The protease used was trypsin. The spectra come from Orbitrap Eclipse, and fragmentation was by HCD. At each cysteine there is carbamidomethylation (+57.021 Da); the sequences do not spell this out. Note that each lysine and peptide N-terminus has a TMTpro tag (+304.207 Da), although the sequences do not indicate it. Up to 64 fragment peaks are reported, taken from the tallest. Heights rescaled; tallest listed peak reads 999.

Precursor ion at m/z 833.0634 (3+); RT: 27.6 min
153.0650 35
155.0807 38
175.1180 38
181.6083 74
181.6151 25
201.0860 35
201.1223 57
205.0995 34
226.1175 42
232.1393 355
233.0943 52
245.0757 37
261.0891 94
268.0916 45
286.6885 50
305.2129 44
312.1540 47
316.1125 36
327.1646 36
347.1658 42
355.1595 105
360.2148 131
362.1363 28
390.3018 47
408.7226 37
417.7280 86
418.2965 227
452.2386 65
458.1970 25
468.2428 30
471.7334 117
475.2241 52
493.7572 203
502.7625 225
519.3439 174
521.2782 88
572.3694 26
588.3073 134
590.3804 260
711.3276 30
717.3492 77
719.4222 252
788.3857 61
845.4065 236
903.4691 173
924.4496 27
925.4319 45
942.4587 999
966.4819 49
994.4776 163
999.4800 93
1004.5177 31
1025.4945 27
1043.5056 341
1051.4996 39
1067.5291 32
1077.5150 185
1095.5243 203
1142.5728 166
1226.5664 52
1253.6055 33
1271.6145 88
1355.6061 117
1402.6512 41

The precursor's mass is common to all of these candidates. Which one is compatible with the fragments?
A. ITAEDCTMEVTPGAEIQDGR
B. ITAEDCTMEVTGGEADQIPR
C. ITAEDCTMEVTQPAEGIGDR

Answer: A
b and y ions matched to peaks: 22 for A, 15 for B and 17 for C.

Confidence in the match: 99%
What each peak is:
mz,ion
155.0807,PG internal
175.1180,y1
201.0860,AE internal
201.1223,VT internal
205.0995,TM-CO internal
226.1175,PGA internal
232.1393,y2
233.0943,TM internal
245.0757,ED internal
261.0891,ME internal
305.2129,tag ion
316.1125,AED internal
327.1646,TPGA internal
347.1658,y3
355.1595,PGAE internal
362.1363,TME internal
390.3018,a1
418.2965,b1
458.1970,y4-NH3
468.2428,PGAEI internal
471.7334,y9^2+
475.2241,y4
519.3439,b2
572.3694,b3-H2O
588.3073,y5
590.3804,b3
717.3492,y6
719.4222,b4
788.3857,y7
845.4065,y8
924.4496,y9-H2O
925.4319,y9-NH3
942.4587,y9
966.4819,a6
994.4776,b6
1025.4945,y10-H2O
1043.5056,y10
1067.5291,a7
1077.5150,b7-H2O
1095.5243,b7
1142.5728,y11
1226.5664,b8
1253.6055,y12-H2O
1271.6145,y12
1355.6061,b9
1402.6512,y13